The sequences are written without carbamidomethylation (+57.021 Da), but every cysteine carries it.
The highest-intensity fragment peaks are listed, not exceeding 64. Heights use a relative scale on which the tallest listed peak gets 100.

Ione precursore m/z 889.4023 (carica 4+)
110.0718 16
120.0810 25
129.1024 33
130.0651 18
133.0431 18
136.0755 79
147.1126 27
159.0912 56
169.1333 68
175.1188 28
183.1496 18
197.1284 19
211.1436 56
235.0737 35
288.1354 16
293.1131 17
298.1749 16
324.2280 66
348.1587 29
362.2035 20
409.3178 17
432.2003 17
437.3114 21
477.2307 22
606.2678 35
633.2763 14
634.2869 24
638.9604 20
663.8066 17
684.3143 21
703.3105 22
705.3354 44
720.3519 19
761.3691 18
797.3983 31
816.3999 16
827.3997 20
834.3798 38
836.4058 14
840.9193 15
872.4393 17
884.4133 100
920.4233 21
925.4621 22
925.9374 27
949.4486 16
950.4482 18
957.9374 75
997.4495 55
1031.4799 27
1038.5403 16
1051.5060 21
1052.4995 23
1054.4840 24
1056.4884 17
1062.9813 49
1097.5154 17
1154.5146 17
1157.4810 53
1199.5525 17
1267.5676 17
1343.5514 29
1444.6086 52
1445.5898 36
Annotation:
imm H: 110.07
y1-H2O: 129.10
imm C(cam): 133.04
imm Y: 136.08
y1: 147.11
imm W: 159.09
int(PV-CO): 169.13
int(PV): 197.13
b2: 235.07
int(TW): 288.14
int(YE): 293.11
int(PVT): 298.17
b3: 348.16
y3: 362.20
y4: 477.23
y5: 606.27
b15 3+: 638.96
b10 2+: 663.81
y6: 705.34
b11 2+: 720.35
b12-NH3 2+: 761.37
b13 2+: 827.40
y7: 834.38
b14 2+: 884.41
b15 2+: 957.94
y8: 997.45
b18-H2O 2+: 1097.52
y9: 1157.48
b19 2+: 1199.55
y20-H2O 2+: 1267.57
y10: 1343.55
y11: 1444.61
Best hit: SM[Oxidation]LLNYQHHWIVDNM[Oxidation]PVTWCYEVEDSQK
Reliability: secure
Modified residues: oxidation on M2 and oxidation on M15; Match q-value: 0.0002; Protein: Transmembrane 9 superfamily member 2 (Tm9sf2, P58021); Location: 144-171; Taxon: Mus musculus; Residues whose order the peaks leave open: S1-M2, L4-W10, V12-D13, P16-V17, S26-Q27

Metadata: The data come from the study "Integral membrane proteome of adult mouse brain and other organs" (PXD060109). organism=Mus musculus. Sample details: genotype: wild type; material: intestine; extract: integral membrane fraction (carbonate-extracted); time: adult. Proteolysis was carried out with trypsin.